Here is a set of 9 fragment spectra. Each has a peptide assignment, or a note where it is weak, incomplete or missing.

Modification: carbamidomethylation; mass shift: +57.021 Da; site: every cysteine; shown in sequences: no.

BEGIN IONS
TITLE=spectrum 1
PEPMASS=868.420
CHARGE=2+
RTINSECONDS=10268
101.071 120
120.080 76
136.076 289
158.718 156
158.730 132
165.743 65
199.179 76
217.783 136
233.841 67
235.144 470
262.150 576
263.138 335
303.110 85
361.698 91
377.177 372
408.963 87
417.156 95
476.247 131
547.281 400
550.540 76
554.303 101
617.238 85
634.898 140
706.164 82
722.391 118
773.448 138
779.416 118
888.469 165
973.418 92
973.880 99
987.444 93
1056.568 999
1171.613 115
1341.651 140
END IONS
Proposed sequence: YVMGN(+0.98)NPADLLAVDSR
Chance of being right: 0.55
Other possibilities: YVMGNN(+0.98)PADLLAVDSR [0.40]; YVMGNNPADLLAVDSR as its M+1 isotope [0.05]
Protein match: Desmoglein-1 (DSG1, Q02413) | Position in protein: 423-438 | Protein's organism: Homo sapiens
Peak identities, assuming the first: y(2) = 262.150; y(3) = 377.177; y(4) = 476.247; y(5) = 547.281; y(7) = 773.448; y(8) = 888.469; y(10) = 1056.568; b(2) = 263.138; b(13)-H2O = 1341.651; a(2) = 235.144; imm. Y = 136.076

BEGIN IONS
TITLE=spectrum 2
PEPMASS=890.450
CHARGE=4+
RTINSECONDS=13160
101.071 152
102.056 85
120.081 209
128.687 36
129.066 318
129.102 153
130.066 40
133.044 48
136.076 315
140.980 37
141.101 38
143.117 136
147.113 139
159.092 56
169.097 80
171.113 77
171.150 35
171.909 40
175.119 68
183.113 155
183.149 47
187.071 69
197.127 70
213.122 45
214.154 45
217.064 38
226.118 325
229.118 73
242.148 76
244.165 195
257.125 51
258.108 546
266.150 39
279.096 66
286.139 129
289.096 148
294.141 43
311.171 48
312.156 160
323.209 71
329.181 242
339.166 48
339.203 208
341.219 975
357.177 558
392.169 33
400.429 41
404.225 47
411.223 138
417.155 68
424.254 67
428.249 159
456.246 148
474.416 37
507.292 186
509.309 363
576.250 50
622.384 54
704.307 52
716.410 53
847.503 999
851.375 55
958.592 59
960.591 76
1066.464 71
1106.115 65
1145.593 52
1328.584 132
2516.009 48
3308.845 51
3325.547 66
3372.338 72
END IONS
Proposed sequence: AGEVVPPAM(+15.99)YQFSQYVCQQTGLQIPQLPAPPK
Chance of being right: 0.90
Other possibilities: n/a
Modified residues: oxidation on M9 | Intensity explained: 78% | Protein match: MICOS complex subunit MIC13 (MICOS13, Q5XKP0) | Position in protein: 44-75 | Protein's organism: Homo sapiens
Peak identities: y(1) = 147.113; y(2) = 244.165; y(3) = 341.219; y(3)++ = 171.113; y(5) = 509.309; y(8) = 847.503; y(8)++ = 424.254; y(9) = 960.591; b(2) = 129.066; b(3) = 258.108; b(4) = 357.177; b(5) = 456.246; y(1)-H2O = 129.102; y(3)-H2O = 323.209; b(4)-H2O = 339.166; a(2) = 101.071; a(4) = 329.181; a(5) = 428.249; internal PA-CO = 141.101; internal PA = 169.097; internal GE = 187.071; internal VP = 197.127; internal LQ-CO = 214.154; internal PQ = 226.118; internal EV = 229.118; internal LQ = 242.148; internal QQ = 257.125; internal PPA = 266.150; internal GEV = 286.139; internal CQ = 289.096; internal QIP = 339.203; internal CQQ = 417.155; internal PQLPA = 507.292; internal PPAM(+15.99)Y = 576.250; internal PPAM(+15.99)YQ = 704.307; imm. E = 102.056; imm. F = 120.081; imm. C(cam) = 133.044; imm. Y = 136.076

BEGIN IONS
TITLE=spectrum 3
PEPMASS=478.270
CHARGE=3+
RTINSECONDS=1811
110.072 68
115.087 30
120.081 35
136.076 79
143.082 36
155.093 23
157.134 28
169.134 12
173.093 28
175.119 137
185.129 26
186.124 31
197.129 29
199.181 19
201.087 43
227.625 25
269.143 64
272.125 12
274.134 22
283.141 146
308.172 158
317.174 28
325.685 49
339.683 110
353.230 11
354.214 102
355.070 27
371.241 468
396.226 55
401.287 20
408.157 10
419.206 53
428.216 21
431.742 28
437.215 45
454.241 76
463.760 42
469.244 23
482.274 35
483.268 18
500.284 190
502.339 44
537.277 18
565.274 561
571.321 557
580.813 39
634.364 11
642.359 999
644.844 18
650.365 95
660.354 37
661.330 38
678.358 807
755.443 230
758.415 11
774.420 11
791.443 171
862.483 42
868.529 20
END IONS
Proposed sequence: (+42.01)-HKEQLLAAEPVR
Chance of being right: 0.99
Other possibilities: n/a
Modified residues: acetylation on the N-terminus | Intensity explained: 89% | Protein match: UBX domain-containing protein 6 (UBXN6, Q9BZV1) | Position in protein: 256-267 | Protein's organism: Homo sapiens
Peak identities: y(1) = 175.119; y(3) = 371.241; y(3)++ = 186.124; y(4) = 500.284; y(5) = 571.321; y(6) = 642.359; y(7) = 755.443; y(8) = 868.529; b(2) = 308.172; b(3) = 437.215; b(4) = 565.274; b(4)++ = 283.141; b(5) = 678.358; b(5)++ = 339.683; b(6) = 791.443; b(6)++ = 396.226; b(7) = 862.483; b(7)++ = 431.742; y(3)-H2O = 353.230; y(3)-NH3 = 354.214; y(4)-H2O = 482.274; b(3)-H2O = 419.206; b(4)-H2O++ = 274.134; b(5)-H2O = 660.354; b(5)-NH3 = 661.330; b(6)-NH3 = 774.420; a(4) = 537.277; a(5) = 650.365; internal AA-CO = 115.087; internal AA = 143.082; internal LA-CO = 157.134; internal PV-CO = 169.134; internal AE-CO = 173.093; internal LA = 185.129; internal PV = 197.129; internal AE = 201.087; internal AAE = 272.125; imm. H = 110.072

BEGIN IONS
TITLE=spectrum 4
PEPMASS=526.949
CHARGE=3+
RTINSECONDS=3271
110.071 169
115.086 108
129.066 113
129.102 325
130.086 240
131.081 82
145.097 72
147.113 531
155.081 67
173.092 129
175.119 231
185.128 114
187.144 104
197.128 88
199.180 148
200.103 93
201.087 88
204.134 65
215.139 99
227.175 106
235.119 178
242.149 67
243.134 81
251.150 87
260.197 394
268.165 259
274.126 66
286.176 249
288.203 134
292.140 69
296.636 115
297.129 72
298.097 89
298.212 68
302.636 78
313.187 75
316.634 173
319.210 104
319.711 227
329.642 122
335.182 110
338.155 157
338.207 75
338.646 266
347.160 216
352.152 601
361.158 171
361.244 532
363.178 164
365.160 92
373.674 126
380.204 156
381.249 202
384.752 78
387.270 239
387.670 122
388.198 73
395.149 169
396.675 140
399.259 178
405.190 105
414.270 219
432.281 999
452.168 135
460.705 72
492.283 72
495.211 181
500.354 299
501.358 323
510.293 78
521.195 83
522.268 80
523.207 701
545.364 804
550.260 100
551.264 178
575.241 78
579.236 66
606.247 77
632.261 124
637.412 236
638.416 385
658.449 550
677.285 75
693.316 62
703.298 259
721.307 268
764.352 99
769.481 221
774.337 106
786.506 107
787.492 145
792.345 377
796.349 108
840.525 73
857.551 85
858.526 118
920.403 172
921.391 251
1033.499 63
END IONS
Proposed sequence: AGPHCPTAQ(+0.98)LIATLK
Chance of being right: 0.85
Other possibilities: AGPHCPTAQLIATLK as its M+1 isotope [0.15]
Either deamidation, or the instrument picked a heavier isotope.
Modified residues: deamidation on Q9 | Intensity explained: 64%
Peak identities, assuming the first: y(1) = 147.113; y(2) = 260.197; y(3) = 361.244; y(4) = 432.281; y(5) = 545.364; y(6) = 658.449; y(7) = 787.492; y(8) = 858.526; b(2) = 129.066; b(4) = 363.178; b(5) = 523.207; b(7) = 721.307; b(7)++ = 361.158; b(8) = 792.345; b(8)++ = 396.675; b(9) = 921.391; y(1)-H2O = 129.102; y(1)-NH3 = 130.086; y(4)-H2O = 414.270; y(7)-H2O = 769.481; y(8)-H2O = 840.525; b(7)-H2O = 703.298; b(7)-H2O++ = 352.152; b(8)-H2O = 774.337; b(8)-H2O++ = 387.670; a(4) = 335.182; a(5) = 495.211; a(7) = 693.316; a(8) = 764.352; internal TA-CO = 145.097; internal GP = 155.081; internal TA = 173.092; internal IA = 185.128; internal TL-CO = 187.144; internal TL-H2O = 197.128; internal LI-CO = 199.180; internal AQ(+0.98) = 201.087; internal TL = 215.139; internal LI = 227.175; internal PH = 235.119; internal Q(+0.98)L = 243.134; internal IAT-H2O = 268.165; internal IAT = 286.176; internal GPH = 292.140; internal HC = 298.097; internal LIA = 298.212; internal PHC = 395.149; internal LIAT = 399.259; internal GPHC = 452.168; imm. H = 110.071

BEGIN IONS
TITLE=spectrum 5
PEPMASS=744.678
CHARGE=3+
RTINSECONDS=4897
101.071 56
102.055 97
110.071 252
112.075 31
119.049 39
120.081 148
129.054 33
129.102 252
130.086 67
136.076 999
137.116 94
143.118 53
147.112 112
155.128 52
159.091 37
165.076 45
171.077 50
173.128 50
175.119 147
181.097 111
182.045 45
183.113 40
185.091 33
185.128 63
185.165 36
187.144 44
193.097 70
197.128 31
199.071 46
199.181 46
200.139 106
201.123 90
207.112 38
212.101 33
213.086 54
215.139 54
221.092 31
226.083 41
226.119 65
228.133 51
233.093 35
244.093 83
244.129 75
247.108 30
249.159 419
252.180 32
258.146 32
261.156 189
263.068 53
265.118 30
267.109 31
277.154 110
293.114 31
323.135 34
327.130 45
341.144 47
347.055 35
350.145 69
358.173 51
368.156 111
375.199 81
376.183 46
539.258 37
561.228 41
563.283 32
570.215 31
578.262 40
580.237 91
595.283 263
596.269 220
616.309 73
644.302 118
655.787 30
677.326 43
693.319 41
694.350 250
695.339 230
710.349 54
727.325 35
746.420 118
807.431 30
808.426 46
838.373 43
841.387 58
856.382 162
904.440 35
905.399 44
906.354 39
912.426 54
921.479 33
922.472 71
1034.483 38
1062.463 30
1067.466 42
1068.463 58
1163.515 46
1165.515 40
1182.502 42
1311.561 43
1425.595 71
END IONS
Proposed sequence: YLTEHPDPN(+0.98)NENIVGYNNK
Chance of being right: 0.75
Other possibilities: YLTEHPDPNN(+0.98)ENIVGYNNK [0.20]
The peaks do not settle the modification site.
Protein match: Pre-mRNA-processing-splicing factor 8 (PRPF8, Q6P2Q9) | Position in protein: 1113-1131 | Protein's organism: Homo sapiens
Peak identities, assuming the first: y(1) = 147.112; y(2) = 261.156; y(3) = 375.199; y(5) = 595.283; y(6) = 694.350; y(7) = 807.431; y(8) = 921.479; b(2) = 277.154; b(5) = 644.302; b(7) = 856.382; b(9) = 1068.463; b(10) = 1182.502; b(12) = 1425.595; y(1)-H2O = 129.102; y(1)-NH3 = 130.086; y(2)-NH3 = 244.129; y(3)-NH3 = 358.173; y(5)-NH3 = 578.262; y(6)-NH3 = 677.326; b(7)-H2O = 838.373; a(2) = 249.159; a(5) = 616.309; internal PD-CO = 185.091; internal LT-CO = 187.144; internal GY-CO = 193.097; internal LT-H2O = 197.128; internal NI-CO = 200.139; internal PD = 213.086; internal LT = 215.139; internal GY = 221.092; internal NE-H2O = 226.083; internal NI = 228.133; internal NE = 244.093; internal EH = 267.109; internal PN(+0.98)N = 327.130; internal HPD = 350.145; internal TEH = 368.156; internal PN(+0.98)NEN = 570.215; imm. E = 102.055; imm. H = 110.071; imm. Y = 136.076

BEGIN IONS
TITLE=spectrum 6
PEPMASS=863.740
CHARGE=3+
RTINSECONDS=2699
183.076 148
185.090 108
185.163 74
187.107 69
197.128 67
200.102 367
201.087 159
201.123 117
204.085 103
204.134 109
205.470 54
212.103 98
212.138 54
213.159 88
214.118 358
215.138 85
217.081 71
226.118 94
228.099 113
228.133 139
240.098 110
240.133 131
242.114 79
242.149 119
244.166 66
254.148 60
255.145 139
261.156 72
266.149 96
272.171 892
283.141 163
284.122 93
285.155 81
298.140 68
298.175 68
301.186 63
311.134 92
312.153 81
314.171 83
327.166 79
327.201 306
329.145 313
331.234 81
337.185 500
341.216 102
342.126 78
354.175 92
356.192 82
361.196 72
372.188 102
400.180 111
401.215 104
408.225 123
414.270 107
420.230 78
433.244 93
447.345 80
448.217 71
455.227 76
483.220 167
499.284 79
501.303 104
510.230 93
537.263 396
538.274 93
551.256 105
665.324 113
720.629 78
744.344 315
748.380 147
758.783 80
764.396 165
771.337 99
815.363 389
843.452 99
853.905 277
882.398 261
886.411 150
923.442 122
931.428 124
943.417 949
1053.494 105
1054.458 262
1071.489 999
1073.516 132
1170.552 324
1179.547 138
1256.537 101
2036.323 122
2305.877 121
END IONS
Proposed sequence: AQEAPGQAEPPAAAEVQGAGNENEPR as its M+1 isotope
Chance of being right: 0.90
Other possibilities: n/a
Modified residues: none | Intensity explained: 59% | Protein match: Na(+)/H(+) exchange regulatory cofactor NHE-RF1 (NHERF1, O14745) | Position in protein: 113-138 | Protein's organism: Homo sapiens
Peak identities: y(2) = 272.171; y(3) = 401.215; y(7) = 815.363; y(8) = 886.411; y(9) = 943.417; y(10) = 1071.489; y(11) = 1170.552; y(17)++ = 853.905; b(2) = 200.102; b(3) = 329.145; b(4) = 400.180; b(9) = 882.398; y(2)-NH3 = 255.145; y(10)-NH3 = 1054.458; b(2)-NH3 = 183.076; b(3)-H2O = 311.134; a(4) = 372.188; internal EA = 201.087; internal AAA = 214.118; internal APG = 226.118; internal VQ = 228.133; internal PAA = 240.133; internal PPA = 266.149; internal PGQ = 283.141; internal VQG = 285.155; internal EAP = 298.140; internal PPAA = 337.185; internal APGQ = 354.175; internal VQGA = 356.192; internal PPAAA = 408.225; internal PGQAE = 483.220; internal PPAAAE = 537.263

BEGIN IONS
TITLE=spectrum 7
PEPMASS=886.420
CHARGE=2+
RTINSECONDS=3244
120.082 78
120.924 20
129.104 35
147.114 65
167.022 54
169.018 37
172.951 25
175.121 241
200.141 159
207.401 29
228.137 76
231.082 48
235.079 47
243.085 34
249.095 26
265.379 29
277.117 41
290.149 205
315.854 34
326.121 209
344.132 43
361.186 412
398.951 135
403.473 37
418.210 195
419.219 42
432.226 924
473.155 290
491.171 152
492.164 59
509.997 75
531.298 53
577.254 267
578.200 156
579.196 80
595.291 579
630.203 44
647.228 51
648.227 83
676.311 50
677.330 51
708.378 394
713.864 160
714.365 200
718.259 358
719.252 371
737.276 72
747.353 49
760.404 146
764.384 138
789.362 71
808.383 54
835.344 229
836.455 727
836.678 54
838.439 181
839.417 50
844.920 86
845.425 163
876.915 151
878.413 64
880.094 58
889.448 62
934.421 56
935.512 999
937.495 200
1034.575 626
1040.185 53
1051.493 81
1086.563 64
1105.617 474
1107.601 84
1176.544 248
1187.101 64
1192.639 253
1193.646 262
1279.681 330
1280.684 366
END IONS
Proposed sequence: CVTMSSAVVQLYAADR as its M+1 isotope
Chance of being right: 0.90
Other possibilities: n/a
Modified residues: only the fixed ones | Intensity explained: 47% | Protein match: Actin nucleation-promoting factor WASL (WASL, O00401) | Position in protein: 38-53 | Protein's organism: Homo sapiens
Peak identities: y(1) = 175.121; y(2) = 290.149; y(3) = 361.186; y(4) = 432.226; y(5) = 595.291; y(6) = 708.378; y(8) = 935.512; y(9) = 1034.575; y(10) = 1105.617; y(11) = 1192.639; y(12) = 1279.681; internal VQ-CO = 200.141; internal VQ = 228.137; y(11) iso1 = 1193.646; y(12) iso1 = 1280.684

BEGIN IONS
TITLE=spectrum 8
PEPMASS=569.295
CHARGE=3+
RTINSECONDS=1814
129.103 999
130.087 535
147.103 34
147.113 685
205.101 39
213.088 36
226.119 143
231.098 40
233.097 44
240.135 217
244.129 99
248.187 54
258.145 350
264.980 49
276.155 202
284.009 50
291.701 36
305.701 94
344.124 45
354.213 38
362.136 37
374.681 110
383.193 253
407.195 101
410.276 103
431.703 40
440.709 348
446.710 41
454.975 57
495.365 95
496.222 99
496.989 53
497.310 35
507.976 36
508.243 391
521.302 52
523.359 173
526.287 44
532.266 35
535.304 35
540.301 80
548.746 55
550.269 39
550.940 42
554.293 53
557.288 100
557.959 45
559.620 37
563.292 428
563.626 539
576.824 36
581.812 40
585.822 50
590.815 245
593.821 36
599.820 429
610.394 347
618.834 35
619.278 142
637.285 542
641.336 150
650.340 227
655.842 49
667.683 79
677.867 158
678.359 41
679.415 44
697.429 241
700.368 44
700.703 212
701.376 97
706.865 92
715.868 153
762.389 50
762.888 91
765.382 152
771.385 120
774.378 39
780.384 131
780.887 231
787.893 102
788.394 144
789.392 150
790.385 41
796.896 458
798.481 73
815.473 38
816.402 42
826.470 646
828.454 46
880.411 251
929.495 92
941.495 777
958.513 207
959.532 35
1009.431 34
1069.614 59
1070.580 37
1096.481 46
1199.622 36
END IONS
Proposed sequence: (+42.01)-SYNETKIKFDKYK
Chance of being right: 0.35
Other possibilities: n/a
Peak identities: y(1) = 147.113; y(5) = 700.368; y(6) = 828.454; y(12)+++ = 526.287; b(12)++ = 780.384; y(1)-H2O = 129.103; y(1)-NH3 = 130.087; b(12)-H2O++ = 771.385; precursor-H2O+++ = 563.292; precursor-NH3+++ = 563.626; b(12)++ iso1 = 780.887

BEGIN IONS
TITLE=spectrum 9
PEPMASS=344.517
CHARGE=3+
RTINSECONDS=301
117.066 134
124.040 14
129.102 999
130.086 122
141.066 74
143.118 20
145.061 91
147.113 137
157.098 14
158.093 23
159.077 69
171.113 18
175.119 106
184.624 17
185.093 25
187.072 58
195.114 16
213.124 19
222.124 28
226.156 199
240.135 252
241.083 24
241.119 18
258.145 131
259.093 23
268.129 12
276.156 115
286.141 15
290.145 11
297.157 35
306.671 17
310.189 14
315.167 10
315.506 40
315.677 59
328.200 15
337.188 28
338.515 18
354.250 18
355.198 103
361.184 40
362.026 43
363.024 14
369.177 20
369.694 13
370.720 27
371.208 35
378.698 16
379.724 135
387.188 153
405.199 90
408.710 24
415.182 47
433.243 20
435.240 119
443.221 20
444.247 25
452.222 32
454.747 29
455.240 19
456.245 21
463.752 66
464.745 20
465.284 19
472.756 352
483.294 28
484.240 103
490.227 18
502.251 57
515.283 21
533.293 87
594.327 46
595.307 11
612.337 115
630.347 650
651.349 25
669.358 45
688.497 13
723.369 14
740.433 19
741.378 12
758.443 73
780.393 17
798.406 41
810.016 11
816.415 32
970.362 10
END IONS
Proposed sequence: SGEKPKEEK
Chance of being right: 0.99
Other possibilities: n/a
Modified residues: none | Intensity explained: 76% | Protein match: Leiomodin-1 (LMOD1, P29536) | Position in protein: 145-153 | Protein's organism: Homo sapiens
Peak identities: y(1) = 147.113; y(2) = 276.156; y(3) = 405.199; y(4) = 533.293; y(5) = 630.347; y(5)++ = 315.677; y(6) = 758.443; y(6)++ = 379.724; y(7)++ = 444.247; y(8)++ = 472.756; y(8)+++ = 315.506; b(2) = 145.061; b(7)++ = 378.698; b(8)++ = 443.221; y(1)-H2O = 129.102; y(1)-NH3 = 130.086; y(2)-H2O = 258.145; y(3)-H2O = 387.188; y(4)-H2O = 515.283; y(5)-H2O = 612.337; y(5)-H2O++ = 306.671; y(6)-H2O = 740.433; y(6)-H2O++ = 370.720; y(6)-NH3++ = 371.208; y(7)-H2O++ = 435.240; y(8)-H2O++ = 463.752; b(7)-H2O++ = 369.694; a(2) = 117.066; precursor-H2O+++ = 338.515; internal GE-CO = 159.077; internal GE = 187.072; internal KP = 226.156; internal EE-H2O = 241.083; internal EE = 259.093; internal GEK-H2O = 297.157; internal GEK = 315.167; internal EKP-H2O = 337.188; internal KPK = 354.250; internal EKP = 355.198; internal EKPK = 483.294; internal PKEE = 484.240

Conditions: The sample was obtained from Homo sapiens. Enzymatic digestion was performed using trypsin. Fragmentation type: HCD.